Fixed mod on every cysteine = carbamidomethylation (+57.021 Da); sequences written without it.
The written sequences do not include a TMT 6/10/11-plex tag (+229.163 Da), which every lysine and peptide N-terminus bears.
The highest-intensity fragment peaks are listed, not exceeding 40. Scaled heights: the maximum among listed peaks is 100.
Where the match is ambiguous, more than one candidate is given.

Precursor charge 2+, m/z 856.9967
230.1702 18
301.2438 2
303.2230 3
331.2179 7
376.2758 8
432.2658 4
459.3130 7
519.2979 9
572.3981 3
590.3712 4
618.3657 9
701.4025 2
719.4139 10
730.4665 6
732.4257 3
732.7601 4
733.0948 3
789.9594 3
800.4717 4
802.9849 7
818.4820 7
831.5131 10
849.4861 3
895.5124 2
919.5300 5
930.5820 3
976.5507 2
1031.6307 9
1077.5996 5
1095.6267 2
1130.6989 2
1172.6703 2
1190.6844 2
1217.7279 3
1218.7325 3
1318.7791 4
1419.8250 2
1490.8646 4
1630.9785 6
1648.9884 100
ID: TTSVTVTGTLM[Oxidation]K
Confidence: 99%
Formula: C68[13C]8H135N15[15N]2O24S; Calculated monoisotopic mass: 1711.9796 Da; Precursor error: -0.4 ppm; Explained intensity: 53%; Bonds covered: 11 of 11; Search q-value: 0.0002; Order taken from the database: none
Fragment ions: intact tag = 230.1702, a1 = 303.2230, b1 = 331.2179, y1 = 376.2758, b2 = 432.2658, y2-CH4SO = 459.3130, b3 = 519.2979, y3-CH4SO = 572.3981, a4 = 590.3712, b4 = 618.3657, b5-H2O = 701.4025, b5 = 719.4139, y5-CH4SO = 730.4665, b6-H2O = 800.4717, b6 = 818.4820, y6-CH4SO = 831.5131, y6 = 895.5124, b7 = 919.5300, y7-CH4SO = 930.5820, b8 = 976.5507, y8-CH4SO = 1031.6307, b9 = 1077.5996, y8 = 1095.6267, y9-CH4SO = 1130.6989, b10-H2O = 1172.6703, b10 = 1190.6844, y10-CH4SO = 1217.7279, y10-CH4SO 13C = 1218.7325, y11-CH4SO = 1318.7791

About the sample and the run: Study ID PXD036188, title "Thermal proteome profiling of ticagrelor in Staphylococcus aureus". The analysed material came from Staphylococcus aureus. Experimental condition: tmt mix: ticagrelor doses and temperatures (2D thermal proteome profiling). The digestion used trypsin. Analysis was carried out on Q Exactive.